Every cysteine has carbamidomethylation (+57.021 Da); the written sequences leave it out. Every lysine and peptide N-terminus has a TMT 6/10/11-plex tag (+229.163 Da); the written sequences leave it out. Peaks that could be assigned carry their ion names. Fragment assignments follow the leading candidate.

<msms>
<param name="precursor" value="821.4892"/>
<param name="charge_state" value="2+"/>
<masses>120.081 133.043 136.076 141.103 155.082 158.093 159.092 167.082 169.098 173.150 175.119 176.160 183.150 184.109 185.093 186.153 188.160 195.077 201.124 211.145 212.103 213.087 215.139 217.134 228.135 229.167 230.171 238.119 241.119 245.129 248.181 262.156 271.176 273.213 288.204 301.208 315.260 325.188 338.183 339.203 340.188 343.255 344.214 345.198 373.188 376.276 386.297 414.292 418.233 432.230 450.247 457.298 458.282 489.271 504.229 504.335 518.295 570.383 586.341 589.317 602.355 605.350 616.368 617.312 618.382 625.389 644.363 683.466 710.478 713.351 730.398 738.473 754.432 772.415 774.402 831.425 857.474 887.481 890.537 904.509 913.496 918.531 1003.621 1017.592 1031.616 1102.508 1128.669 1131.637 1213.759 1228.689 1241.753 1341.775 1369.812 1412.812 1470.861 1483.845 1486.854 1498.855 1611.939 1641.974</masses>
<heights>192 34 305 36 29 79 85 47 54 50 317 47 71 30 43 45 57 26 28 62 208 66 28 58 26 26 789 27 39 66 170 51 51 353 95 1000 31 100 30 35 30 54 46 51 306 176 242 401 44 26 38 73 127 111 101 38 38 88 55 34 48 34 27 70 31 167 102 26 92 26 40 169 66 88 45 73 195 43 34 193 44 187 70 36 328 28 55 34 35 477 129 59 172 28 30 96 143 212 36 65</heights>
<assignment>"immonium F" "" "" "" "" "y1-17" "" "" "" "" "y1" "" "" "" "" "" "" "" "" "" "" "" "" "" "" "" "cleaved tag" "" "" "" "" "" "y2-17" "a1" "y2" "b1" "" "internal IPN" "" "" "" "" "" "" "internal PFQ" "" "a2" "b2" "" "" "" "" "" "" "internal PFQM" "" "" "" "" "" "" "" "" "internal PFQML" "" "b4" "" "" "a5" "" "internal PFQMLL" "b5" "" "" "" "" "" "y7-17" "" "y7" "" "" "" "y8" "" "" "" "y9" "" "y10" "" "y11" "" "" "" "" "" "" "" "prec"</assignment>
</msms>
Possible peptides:
1. AIPNIPFQMLLR [secure]
PTMs: only the fixed ones
Theoretical neutral mass: 1640.9639 Da
Matched intensity: 51%
Bonds covered: 7 of 11
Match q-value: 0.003
Precursor neutral mass: 1640.964 Da

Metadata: Conditions of this sample: organism: Eulimnogammarus verrucosus; material: whole body; mixed conditions: heat shock (24.6 °C, 24 h), control 6 °C before and after exposition, pooled reference. For digestion, trypsin was used. Note that the instrument was Q Exactive. The peak lists were processed by MaxQuant, which moves fragments of known charge to their 1+ m/z.